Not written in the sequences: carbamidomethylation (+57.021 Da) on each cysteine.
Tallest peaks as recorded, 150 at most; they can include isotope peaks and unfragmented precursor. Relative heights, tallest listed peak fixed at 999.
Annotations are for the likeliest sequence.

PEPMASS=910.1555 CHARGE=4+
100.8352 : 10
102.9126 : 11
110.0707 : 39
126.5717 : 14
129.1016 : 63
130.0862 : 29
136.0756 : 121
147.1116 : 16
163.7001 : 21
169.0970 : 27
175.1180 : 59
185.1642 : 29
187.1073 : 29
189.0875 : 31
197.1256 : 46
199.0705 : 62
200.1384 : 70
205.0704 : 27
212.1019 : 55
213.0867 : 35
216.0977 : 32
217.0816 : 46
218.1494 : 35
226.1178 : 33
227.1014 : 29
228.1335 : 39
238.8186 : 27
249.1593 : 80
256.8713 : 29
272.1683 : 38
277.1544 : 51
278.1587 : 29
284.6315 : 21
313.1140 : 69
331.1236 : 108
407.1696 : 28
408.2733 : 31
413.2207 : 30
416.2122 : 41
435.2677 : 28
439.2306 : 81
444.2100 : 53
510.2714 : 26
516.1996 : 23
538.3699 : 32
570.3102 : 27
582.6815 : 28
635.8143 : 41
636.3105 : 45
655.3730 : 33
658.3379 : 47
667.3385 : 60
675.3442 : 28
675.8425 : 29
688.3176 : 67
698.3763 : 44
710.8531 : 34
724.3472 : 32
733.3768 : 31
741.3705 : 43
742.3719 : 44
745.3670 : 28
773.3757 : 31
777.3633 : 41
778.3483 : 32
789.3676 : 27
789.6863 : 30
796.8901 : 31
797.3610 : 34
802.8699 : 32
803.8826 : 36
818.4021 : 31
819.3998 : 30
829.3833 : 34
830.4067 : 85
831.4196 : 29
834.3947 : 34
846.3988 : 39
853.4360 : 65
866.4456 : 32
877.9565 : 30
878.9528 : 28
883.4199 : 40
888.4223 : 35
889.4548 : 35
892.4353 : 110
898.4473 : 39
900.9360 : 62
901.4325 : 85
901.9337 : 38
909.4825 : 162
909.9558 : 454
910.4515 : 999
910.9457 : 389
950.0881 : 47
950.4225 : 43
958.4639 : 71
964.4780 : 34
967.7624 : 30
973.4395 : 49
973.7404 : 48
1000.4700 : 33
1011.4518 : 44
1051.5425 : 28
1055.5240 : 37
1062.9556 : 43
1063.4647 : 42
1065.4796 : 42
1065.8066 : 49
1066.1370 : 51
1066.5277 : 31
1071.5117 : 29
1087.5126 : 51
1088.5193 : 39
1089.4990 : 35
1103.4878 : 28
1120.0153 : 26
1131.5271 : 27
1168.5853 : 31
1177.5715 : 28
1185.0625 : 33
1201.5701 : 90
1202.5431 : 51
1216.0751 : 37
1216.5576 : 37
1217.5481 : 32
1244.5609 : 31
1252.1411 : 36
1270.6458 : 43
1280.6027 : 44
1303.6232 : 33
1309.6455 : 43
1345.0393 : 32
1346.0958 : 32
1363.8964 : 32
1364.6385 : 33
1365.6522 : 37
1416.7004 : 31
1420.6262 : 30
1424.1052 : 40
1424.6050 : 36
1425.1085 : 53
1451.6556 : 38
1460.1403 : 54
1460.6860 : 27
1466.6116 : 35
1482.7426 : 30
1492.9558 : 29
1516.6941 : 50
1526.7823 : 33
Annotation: 110.0707 (immonium H), 136.0756 (immonium Y), 175.1180 (y(1)), 189.0875 (a(2)), 199.0705 (b(2)-H2O), 217.0816 (b(2)), 313.1140 (b(3)-H2O), 331.1236 (b(3)), 416.2122 (a(4)), 439.2306 (y(3)), 444.2100 (b(4)), 667.3385 (y(5)), 773.3757 (b(7)-H2O), 830.4067 (y(6)), 958.4639 (y(7)), 973.4395 (y(24)^3), 1065.4796 (y(26)^3), 1065.8066 (y(26)^3 iso1), 1066.1370 (y(26)^3 iso2), 1087.5126 (y(8)), 1088.5193 (y(8) iso1), 1201.5701 (y(9)), 1364.6385 (y(10)), 1365.6522 (y(10) iso1), 1424.1052 (y(23)^2), 1424.6050 (y(23)^2 iso1), 1425.1085 (y(23)^2 iso2), 1451.6556 (y(11))
Rank 1: DTNIYLAGTEEGHIHKCSCSYNEQYLDTYR (prob. 0.90)
Intensity explained: 20%

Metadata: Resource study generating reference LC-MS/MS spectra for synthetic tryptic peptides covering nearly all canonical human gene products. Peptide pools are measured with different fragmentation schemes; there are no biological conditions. Sample conditions: run type: standard. Precursors were fragmented using HCD. Source: synthetic peptides.